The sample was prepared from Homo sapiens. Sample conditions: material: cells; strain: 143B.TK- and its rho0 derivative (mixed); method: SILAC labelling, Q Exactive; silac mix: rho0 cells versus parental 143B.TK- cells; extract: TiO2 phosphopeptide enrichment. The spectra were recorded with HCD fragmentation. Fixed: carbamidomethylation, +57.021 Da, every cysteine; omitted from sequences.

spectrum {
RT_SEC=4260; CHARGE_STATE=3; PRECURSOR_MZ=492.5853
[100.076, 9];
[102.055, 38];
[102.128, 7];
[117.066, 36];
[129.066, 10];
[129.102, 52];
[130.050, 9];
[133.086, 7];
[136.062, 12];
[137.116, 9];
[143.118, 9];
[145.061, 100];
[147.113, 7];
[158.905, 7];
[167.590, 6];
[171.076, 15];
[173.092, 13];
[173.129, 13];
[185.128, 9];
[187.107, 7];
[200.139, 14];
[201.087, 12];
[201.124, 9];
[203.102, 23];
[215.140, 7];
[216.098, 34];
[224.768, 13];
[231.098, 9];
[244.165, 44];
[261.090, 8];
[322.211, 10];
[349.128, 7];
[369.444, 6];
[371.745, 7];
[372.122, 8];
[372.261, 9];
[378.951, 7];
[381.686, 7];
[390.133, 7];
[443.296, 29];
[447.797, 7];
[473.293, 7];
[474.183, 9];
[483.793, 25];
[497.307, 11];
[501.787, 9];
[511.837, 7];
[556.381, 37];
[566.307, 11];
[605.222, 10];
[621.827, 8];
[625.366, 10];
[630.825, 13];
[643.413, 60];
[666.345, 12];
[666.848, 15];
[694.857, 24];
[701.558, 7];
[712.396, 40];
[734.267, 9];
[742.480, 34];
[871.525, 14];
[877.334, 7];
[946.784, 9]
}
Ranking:
#1 SGAEEMEVSLAKPK (0.99)
Formula: C62H106N16O23S | Explained intensity: 71% | Protein's organism: Homo sapiens | Precursor neutral mass: 1474.734 Da | Residues the ladder does not order: none
Interpreted peaks: 102.055 immonium E, 117.066 a2, 129.066 int. GA, 129.102 y1-18, 145.061 b2, 147.113 y1, 173.092 int. AE-28, 173.129 int. SL-28, 185.128 int. LA, 187.107 int. VS, 200.139 int. AK, 201.087 int. AE, 201.124 int. SL, 216.098 b3, 244.165 y2, 261.090 int. EM, 322.211 y6(2+), 371.745 y7(2+), 372.122 int. EEM-18, 372.261 y3, 390.133 int. EEM, 443.296 y4, 474.183 b5, 501.787 y9(2+), 556.381 y5, 566.307 y10(2+), 605.222 b6, 621.827 y11-18(2+), 630.825 y11(2+), 643.413 y6, 666.345 y12(2+), 666.848 y12(2+) M+1, 694.857 y13(2+), 734.267 b7, 742.480 y7, 871.525 y8